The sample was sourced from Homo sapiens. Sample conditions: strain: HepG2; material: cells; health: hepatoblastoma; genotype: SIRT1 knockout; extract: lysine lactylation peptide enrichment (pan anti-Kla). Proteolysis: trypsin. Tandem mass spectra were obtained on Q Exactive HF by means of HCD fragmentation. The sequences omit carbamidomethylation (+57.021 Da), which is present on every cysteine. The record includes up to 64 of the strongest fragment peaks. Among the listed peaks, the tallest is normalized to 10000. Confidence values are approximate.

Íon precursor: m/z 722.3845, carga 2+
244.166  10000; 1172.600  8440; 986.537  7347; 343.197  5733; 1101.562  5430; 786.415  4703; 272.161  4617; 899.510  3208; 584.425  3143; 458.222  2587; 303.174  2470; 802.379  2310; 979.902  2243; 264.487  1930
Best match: K[Lactyl]AADSLQQNLQR
Probability: 90%
Next best: none in contention
Monoisotopic mass: 1442.7478 Da; Error: +4.6 ppm; Backbone bonds with an ion: 5 of 11; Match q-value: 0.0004; Protein match: Lysine-rich nucleolar protein 1 (KNOP1, Q1ED39); Protein positions: 407-418; Protein's organism: Homo sapiens; Order not fixed by the main ion series: K1-A2, L6-L10, Q11-R12
Ions assigned:
244.166  10000 = a2; 1172.600  8440 = y10; 986.537  7347 = y8; 343.197  5733 = b3; 1101.562  5430 = y9; 786.415  4703 = ?; 272.161  4617 = b2; 899.510  3208 = y7; 584.425  3143 = ?; 458.222  2587 = b4; 303.174  2470 = y2; 802.379  2310 = ?; 979.902  2243 = ?; 264.487  1930 = ?